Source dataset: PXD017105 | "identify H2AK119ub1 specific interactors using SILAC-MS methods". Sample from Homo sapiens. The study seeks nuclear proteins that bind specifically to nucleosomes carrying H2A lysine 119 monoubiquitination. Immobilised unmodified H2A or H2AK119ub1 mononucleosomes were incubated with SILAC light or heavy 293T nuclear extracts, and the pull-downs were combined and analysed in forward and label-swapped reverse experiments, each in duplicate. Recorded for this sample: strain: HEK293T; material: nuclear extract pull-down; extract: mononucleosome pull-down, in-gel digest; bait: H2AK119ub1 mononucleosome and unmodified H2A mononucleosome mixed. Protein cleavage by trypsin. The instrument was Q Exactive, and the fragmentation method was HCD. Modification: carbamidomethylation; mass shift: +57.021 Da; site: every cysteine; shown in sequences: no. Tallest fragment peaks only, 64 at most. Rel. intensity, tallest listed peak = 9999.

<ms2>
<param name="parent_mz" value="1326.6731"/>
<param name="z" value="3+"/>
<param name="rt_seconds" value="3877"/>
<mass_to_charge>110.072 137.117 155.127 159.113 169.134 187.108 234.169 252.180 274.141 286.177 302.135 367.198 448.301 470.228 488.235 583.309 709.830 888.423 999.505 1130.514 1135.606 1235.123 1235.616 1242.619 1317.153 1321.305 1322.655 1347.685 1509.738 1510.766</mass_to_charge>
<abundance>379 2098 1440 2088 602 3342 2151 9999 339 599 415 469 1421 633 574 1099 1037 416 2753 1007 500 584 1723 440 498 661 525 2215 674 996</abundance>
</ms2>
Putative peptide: SVVSDLEADDVK(+8)GSVPLSSSPPATHFPDETEITNPVPK(+8)
Certainty: good, 90%
Calculated monoisotopic mass: 3976.9764 Da
Mass error: +5.3 ppm
Explained intensity: 84%
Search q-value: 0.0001
Observed mass: 3976.997 Da
Order not shown by the fragments: S1-V2, S4-D5, L6-V11, K12-V15, P16-S20, P21-H25, P27-D28, E29-N34, P35-V36
What each peak is:
* 110.072 = H immonium
* 137.117 = y1-H2O
* 155.127 = y1
* 159.113 = a2
* 187.108 = b2
* 234.169 = y2-H2O
* 252.180 = y2
* 286.177 = b3
* 302.135 = internal VSD
* 367.198 = internal PPAT
* 448.301 = y4
* 470.228 = b5-H2O
* 488.235 = b5
* 583.309 = b6-H2O
* 999.505 = y18^2+
* 1130.514 = b11
* 1135.606 = y10
* 1235.123 = y23^2+
* 1242.619 = b25^2+
* 1347.685 = y12
* 1509.738 = b15